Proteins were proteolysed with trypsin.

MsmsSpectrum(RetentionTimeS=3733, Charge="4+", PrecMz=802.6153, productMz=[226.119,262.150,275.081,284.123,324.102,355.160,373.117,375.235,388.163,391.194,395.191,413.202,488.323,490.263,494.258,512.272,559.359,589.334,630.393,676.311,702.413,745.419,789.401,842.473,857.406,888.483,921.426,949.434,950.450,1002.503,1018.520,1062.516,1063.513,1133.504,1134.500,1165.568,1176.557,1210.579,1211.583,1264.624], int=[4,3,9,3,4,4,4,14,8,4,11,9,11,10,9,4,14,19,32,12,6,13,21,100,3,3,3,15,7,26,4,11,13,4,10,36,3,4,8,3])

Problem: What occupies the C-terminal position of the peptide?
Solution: That is arginine (R).

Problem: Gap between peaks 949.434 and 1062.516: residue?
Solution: Difference 113.082, in line with leucine or isoleucine (L/I) (residue mass 113.084).

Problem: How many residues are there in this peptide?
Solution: 26 residues long.

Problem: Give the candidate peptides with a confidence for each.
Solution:
1. PVHNNNIC[+57.0215]INC[+57.0215]FNC[+57.0215]WVYC[+57.0215]PDAAILSR	0.99

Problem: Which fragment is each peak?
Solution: 262.150 y2 +SR | 375.235 y3 +L | 488.323 y4 +I | 559.359 y5 +A | 630.393 y6 +A | 745.419 y7 +D | 842.473 y8 +P | 1002.503 y9 +C[+57.0215] | 1165.568 y10 +Y | 676.311 b6 | 789.401 b7 +I | 949.434 b8 +C[+57.0215] | 1062.516 b9 +I | 1176.557 b10 +N | 275.081 internal-NC[+57.0215] | 284.123 internal-PDA | 324.102 internal-YC[+57.0215] | 355.160 internal-PDAA | 373.117 internal-C[+57.0215]PD | 388.163 internal-NIC[+57.0215] | 1063.513 b9 isotope

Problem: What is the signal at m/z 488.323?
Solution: m/z 488.323 = y4; the last 4 residues (ILSR), charge 1+.

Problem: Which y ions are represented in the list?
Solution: y2, y3, y4, y5, y6, y7, y8, y9 and y10.

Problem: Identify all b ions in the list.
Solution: b6, b7, b8, b9 and b10.

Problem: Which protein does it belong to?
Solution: 4Fe-4S binding protein (porD, G5EAS0, Helicobacter pylori), residues 51 to 76; number of other genes with the same peptide: 3.